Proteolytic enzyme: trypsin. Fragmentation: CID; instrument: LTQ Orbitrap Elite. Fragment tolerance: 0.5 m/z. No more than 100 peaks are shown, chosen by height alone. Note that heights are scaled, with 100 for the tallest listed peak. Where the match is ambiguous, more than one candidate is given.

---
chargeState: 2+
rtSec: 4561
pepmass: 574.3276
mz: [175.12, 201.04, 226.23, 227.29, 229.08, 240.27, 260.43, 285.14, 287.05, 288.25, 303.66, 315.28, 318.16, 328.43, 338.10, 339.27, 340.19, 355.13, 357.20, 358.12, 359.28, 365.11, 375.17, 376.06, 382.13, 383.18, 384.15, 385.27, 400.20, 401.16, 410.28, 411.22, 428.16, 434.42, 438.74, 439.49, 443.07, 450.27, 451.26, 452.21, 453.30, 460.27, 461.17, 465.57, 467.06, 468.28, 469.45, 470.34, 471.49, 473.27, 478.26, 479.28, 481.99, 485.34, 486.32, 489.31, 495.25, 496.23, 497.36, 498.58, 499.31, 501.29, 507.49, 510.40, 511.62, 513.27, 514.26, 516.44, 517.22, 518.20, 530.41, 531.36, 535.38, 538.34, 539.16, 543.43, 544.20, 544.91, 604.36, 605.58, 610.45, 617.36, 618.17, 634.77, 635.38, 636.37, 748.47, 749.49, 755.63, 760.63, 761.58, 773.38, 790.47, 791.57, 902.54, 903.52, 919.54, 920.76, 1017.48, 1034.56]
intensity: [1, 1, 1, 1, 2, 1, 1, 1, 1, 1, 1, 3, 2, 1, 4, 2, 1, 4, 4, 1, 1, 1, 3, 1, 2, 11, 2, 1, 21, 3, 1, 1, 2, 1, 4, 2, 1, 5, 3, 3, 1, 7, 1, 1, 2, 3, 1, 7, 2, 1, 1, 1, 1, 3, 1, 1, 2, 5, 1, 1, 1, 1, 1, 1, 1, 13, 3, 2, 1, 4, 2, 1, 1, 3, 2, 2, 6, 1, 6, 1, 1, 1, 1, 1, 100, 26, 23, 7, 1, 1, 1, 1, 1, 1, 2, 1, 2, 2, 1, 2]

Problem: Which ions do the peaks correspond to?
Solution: 635.38 -> y5, 636.37 -> y5 13C, 748.47 -> y6, 400.20 -> b3, 513.27 -> b4, 383.18 -> b3-NH3, 460.27 -> y7 2+, 749.49 -> y6 13C, 496.23 -> b4-NH3, 357.20 -> y3-H2O, 485.34 -> a4, 538.34 -> y4, 401.16 -> b3 13C, 375.17 -> y3, 514.26 -> b4 13C, 318.16 -> y5 2+, 919.54 -> y7, 384.15 -> b3-NH3 13C, 497.36 -> b4-NH3 13C, 358.12 -> y3-H2O 13C, 376.06 -> y3 13C

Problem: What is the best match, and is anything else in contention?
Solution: IDK[+43.0058]LPYSIR - very likely

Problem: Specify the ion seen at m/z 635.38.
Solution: The annotation at m/z 635.38 is y5, which stands for the last 5 residues (PYSIR), charge 1+.

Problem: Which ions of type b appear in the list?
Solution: b3 and b4.

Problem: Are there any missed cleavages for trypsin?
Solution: Missed cleavages: none.

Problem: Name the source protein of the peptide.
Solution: Aconitate hydratase (LOC123139919, A0A3B6PT84, Triticum aestivum), residues 113 to 121; the same sequence is also encoded elsewhere (other genes: 3).